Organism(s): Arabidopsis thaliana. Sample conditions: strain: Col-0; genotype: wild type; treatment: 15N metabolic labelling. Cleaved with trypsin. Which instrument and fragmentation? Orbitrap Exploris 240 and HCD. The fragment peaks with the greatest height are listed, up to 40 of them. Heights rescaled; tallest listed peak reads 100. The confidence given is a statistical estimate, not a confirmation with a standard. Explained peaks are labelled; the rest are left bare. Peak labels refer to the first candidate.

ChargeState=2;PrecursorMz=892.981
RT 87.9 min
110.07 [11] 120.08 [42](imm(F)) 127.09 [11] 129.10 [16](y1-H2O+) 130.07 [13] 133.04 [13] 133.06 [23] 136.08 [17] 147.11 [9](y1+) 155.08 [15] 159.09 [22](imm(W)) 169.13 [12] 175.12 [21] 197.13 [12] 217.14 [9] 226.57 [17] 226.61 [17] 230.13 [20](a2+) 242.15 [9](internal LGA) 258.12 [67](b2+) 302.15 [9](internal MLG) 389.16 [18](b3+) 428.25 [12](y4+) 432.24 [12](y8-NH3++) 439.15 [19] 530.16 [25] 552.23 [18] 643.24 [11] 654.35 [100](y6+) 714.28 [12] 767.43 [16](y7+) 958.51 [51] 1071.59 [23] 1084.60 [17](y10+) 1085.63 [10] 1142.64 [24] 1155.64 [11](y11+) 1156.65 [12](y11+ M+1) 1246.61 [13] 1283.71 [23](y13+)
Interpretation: WAMLGAAGFIIPEALN[-17.0265]K - 0.70 / something unlisted - 0.30
Measured neutral mass: 1783.947 Da